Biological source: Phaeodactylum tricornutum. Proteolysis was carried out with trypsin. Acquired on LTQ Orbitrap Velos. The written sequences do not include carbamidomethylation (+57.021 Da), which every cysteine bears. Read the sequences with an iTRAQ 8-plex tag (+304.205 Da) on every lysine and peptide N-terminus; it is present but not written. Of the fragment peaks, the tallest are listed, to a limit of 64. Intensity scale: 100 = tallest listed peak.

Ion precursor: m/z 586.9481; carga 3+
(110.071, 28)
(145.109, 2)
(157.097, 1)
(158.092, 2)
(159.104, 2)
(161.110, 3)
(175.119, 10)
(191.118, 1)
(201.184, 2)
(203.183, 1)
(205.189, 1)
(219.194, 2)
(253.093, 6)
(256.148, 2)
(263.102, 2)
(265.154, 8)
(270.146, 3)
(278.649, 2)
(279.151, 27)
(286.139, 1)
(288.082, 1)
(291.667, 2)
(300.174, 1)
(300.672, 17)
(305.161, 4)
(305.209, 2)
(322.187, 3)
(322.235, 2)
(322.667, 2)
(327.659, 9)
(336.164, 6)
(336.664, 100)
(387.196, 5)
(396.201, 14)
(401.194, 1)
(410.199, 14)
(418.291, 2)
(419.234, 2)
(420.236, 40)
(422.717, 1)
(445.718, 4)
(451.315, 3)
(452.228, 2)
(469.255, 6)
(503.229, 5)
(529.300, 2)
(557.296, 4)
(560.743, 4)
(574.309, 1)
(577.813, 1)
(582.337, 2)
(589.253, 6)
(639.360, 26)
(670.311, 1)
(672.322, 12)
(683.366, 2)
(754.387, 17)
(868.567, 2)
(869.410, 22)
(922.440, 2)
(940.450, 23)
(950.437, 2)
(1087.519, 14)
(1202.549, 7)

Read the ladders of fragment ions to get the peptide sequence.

The precursor is at m/z 586.9481, its charge is 3+, and its neutral mass is 1757.822 Da.

The y-ion series, read from the C-terminus, with a start of 19.018 (water plus a proton):
y1 175.119: +156.101 = R
y2 322.187: +147.068 = F
y3 469.255: +147.068 = F
y4 582.337: +113.082 = L/I
y5 639.360: +57.023 = G
y6 754.387: +115.027 = D
y7 869.410: +115.023 = D
y8 940.450: +71.040 = A
y9 1087.519: +147.069 = F
y10 1202.549: +115.030 = D
End of the y ladder to MH+: 556.28 = perhaps D + H, after taking off the terminal +304.21 (order unknown)

b ions read from the N-terminal end; the starting point is a proton (1.007):
b1 420.236: +419.229 = D with the terminal +304.21
b2 557.296: +137.060 = H
b3 672.322: +115.026 = D

For the matched peptide, DHDFADDGLFFR, the calculated mass is 1757.832 Da. Note that the steps do not separate L from I.

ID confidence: secure
Assigned peaks:
* 110.071 = Imm-H
* 158.092 = y1-NH3
* 175.119 = y1
* 253.093 = internal HD
* 263.102 = internal DF
* 270.146 = b2-H2O(2+)
* 279.151 = b2(2+)
* 286.139 = internal DGL
* 288.082 = internal DDG
* 305.161 = y2-NH3
* 305.209 = whole tag
* 322.187 = y2
* 327.659 = b3-H2O(2+)
* 336.664 = b3(2+)
* 401.194 = b4-H2O(2+)
* 410.199 = b4(2+)
* 420.236 = b1
* 445.718 = b5(2+)
* 452.228 = y3-NH3
* 469.255 = y3
* 503.229 = b6(2+)
* 529.300 = a2
* 557.296 = b2
* 560.743 = b7(2+)
* 582.337 = y4
* 589.253 = b8(2+)
* 639.360 = y5
* 670.311 = y11(2+)
* 672.322 = b3
* 754.387 = y6
* 869.410 = y7
* 922.440 = y8-H2O
* 940.450 = y8
* 1087.519 = y9
* 1202.549 = y10